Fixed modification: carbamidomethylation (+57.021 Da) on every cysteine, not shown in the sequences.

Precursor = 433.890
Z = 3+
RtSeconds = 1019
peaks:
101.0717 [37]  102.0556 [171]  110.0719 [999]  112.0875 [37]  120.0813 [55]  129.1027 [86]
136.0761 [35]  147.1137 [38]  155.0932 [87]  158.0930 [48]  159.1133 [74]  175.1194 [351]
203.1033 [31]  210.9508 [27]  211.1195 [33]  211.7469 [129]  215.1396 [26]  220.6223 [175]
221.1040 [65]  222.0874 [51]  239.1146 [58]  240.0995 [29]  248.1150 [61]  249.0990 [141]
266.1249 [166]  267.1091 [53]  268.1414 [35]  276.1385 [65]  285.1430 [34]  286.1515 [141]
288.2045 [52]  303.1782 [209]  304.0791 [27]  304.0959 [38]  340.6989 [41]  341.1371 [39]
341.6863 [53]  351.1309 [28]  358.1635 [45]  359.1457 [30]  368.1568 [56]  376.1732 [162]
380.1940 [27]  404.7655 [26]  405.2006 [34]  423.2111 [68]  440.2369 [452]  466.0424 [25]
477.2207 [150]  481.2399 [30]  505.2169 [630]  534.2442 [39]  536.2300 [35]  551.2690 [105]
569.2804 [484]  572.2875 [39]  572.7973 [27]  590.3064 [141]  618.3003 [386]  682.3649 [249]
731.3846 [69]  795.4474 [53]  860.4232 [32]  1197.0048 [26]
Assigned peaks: none
Proposed sequence: none found
Precursor neutral mass: 1298.648 Da

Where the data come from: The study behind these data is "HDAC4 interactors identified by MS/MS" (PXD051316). The biological source of the sample is Homo sapiens. Recorded for this sample: strain: SK-LMS-1; material: cell lysate; genotype: HDAC4-GFP expression; treatment: HDAC4-GFP pull-down (GFP-Trap beads); extract: immunoprecipitate, in-gel trypsin digest; method: nano LC-MS/MS, Top20 data-dependent acquisition. For digestion, trypsin was used. Fragmentation by HCD.